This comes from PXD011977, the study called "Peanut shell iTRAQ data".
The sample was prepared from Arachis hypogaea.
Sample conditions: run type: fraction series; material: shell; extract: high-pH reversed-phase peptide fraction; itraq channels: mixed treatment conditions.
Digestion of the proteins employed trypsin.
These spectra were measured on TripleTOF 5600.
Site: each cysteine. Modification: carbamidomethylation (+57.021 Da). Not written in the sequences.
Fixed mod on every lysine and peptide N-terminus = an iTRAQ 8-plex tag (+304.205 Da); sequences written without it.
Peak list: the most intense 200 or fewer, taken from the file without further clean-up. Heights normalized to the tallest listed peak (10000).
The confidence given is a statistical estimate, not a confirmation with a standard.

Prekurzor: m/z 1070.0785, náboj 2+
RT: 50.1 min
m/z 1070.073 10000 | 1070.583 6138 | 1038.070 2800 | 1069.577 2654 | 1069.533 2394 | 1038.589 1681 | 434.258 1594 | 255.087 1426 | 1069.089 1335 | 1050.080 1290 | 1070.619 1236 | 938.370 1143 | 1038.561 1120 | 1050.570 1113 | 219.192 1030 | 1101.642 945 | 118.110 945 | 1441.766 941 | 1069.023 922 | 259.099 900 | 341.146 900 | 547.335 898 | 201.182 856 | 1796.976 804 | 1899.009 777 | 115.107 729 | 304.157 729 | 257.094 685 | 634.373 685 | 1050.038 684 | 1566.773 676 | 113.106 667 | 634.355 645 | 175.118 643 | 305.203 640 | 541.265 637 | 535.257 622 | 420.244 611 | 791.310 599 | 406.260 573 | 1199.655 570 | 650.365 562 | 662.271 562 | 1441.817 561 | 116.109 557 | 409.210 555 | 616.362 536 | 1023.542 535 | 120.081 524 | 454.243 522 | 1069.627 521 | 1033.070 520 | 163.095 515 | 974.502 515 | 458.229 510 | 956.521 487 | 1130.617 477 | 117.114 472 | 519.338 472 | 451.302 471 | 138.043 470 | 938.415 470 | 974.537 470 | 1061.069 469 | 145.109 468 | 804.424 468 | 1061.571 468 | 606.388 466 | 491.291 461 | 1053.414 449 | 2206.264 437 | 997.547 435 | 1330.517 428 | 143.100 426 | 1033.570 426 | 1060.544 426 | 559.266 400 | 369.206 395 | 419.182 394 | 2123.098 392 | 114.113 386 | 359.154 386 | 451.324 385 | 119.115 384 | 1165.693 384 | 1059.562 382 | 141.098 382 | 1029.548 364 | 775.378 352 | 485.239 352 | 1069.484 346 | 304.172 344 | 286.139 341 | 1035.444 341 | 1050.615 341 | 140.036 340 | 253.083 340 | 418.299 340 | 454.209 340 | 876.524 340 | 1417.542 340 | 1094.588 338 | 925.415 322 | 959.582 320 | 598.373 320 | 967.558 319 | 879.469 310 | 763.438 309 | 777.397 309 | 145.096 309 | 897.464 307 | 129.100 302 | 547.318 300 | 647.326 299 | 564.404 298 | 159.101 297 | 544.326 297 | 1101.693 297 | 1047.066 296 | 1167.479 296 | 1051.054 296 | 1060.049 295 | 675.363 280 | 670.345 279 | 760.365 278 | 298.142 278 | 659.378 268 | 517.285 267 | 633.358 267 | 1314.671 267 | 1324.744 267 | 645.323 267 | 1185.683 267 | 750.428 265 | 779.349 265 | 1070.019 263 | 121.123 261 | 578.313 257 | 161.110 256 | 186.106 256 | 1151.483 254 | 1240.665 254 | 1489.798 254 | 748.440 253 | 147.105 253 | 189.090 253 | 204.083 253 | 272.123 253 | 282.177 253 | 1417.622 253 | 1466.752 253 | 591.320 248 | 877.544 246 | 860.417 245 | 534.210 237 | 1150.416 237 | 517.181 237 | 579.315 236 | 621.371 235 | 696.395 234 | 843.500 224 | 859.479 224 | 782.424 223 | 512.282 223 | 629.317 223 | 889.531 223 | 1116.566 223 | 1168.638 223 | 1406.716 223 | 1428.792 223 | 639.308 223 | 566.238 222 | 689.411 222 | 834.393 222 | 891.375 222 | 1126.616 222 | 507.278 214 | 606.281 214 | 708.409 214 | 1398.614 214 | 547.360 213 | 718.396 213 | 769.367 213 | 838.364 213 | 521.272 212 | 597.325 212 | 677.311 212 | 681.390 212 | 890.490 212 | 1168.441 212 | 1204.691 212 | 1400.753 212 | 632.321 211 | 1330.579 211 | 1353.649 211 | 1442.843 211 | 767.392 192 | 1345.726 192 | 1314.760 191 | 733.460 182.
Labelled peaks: y1 at 175.12, y3 at 409.21, y5 at 650.37, y6 at 763.44, y7 at 876.52, y8 at 1023.54, y8^2 at 512.28, y9 at 1094.59, b1 at 434.26, b2 at 547.34, b3 at 634.37, b5 at 859.48, b6 at 974.50, b8 at 1116.57, b11 at 1489.80, y11-17^2 at 632.32, y13-64 at 1441.77, b3-18 at 616.36, a1 at 406.26, a2 at 519.34, a3 at 606.39, p-64^2 at 1038.07, p-18^2 at 1061.07, p^2 at 1070.07, reporter ion at 113.11, reporter ion at 114.11, reporter ion at 115.11, reporter ion at 116.11, reporter ion at 117.11, reporter ion at 118.11, reporter ion at 119.12, reporter ion at 121.12, p-18^2 iso1 at 1061.57, p^2 iso1 at 1070.58
Peptide: ELSPQDAAM[Oxidation]LIQISFR
Reliability: 0.99
PTMs: oxidation on M9 | Elemental formula: C87[13C]7H155N24[15N]O29S | Calculated mass: 2138.1348 Da | Error: +3.6 ppm | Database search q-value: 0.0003